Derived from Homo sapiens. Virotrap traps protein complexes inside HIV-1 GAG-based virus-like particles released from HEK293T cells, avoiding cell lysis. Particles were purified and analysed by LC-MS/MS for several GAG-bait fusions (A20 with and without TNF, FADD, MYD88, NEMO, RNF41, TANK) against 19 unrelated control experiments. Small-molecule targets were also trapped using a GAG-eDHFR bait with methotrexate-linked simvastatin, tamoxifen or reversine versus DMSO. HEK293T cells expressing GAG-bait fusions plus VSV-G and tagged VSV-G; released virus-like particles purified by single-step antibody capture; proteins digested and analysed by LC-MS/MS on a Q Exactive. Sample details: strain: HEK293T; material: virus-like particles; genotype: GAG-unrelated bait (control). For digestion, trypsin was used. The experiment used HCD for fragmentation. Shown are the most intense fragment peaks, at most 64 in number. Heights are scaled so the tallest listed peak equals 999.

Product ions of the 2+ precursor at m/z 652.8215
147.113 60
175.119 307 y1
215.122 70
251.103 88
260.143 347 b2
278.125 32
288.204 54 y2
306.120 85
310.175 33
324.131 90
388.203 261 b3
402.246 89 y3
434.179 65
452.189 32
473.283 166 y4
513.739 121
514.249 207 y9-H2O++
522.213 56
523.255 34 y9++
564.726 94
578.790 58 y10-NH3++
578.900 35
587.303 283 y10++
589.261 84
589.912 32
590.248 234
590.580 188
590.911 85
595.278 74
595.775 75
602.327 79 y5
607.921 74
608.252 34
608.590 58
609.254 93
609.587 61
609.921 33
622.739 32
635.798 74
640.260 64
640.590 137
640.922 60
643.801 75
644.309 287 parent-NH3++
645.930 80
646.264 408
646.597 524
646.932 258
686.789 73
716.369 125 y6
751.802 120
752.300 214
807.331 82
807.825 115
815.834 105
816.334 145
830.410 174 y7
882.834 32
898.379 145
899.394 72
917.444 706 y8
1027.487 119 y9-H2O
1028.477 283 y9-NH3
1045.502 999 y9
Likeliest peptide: MKQSNNEANLR (very high)
Modifications: none; Formula: C51H89N19O19S; Error: -1.4 ppm; Matched intensity: 49%; Backbone bonds with an ion: 10 of 10; Species: Homo sapiens